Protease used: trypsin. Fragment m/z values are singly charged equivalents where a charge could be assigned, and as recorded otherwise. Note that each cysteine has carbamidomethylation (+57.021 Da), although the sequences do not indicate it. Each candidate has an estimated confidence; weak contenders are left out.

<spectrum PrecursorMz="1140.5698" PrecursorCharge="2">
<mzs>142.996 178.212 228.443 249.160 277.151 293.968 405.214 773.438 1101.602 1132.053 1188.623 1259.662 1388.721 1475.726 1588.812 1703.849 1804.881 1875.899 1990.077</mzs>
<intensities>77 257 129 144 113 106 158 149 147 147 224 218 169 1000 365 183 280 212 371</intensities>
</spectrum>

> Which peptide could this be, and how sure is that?
YIQATDLSEASQEAVEEKLR
Probability correct: 99%

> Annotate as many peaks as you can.
249.160 [a2], 277.151 [b2], 405.214 [b3], 773.438 [y6], 1101.602 [y9], 1132.053 [parent-NH3++], 1188.623 [y10], 1259.662 [y11], 1388.721 [y12], 1475.726 [y13], 1588.812 [y14], 1703.849 [y15], 1804.881 [y16], 1875.899 [y17]

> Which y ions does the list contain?
y6, y9, y10, y11, y12, y13, y14, y15, y16 and y17.

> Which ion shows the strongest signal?
m/z 1475.726 is y13: the last 13 residues (SEASQEAVEEKLR), charge 1+.